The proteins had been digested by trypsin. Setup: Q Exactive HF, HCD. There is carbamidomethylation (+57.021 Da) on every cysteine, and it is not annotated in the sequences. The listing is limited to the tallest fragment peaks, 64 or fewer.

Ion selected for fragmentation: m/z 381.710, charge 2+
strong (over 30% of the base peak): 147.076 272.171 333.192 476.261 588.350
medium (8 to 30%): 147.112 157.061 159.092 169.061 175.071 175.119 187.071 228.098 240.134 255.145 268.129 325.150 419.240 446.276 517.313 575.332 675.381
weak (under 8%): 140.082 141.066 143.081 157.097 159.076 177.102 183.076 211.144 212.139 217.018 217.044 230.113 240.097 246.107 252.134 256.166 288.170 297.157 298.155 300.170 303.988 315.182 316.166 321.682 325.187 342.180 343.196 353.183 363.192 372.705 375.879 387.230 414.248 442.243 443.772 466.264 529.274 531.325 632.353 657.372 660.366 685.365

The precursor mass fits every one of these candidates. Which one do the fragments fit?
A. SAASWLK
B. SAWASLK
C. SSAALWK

Result: C, SSAALWK. Matching b and y ions: 5 for A, 3 for B and 8 for C.

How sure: 0.99
Identified fragments:
147.076 a2
147.112 y1
157.061 b2-H2O
159.092 imm. W
175.071 b2
228.098 b3-H2O
230.113 SAA internal
246.107 b3
256.166 AAL internal
315.182 y2-H2O
316.166 y2-NH3
333.192 y2
343.196 SAAL internal
372.705 precursor-H2O 2+
442.243 AALW internal
446.276 y3
517.313 y4
588.350 y5
657.372 y6-H2O
675.381 y6
Apparently also in the isolation window: EGVGFPR [z=2] - y1 175.119, b2 187.071, y2 272.171, y3 419.240, y4 476.261, y5 575.332, y6 632.353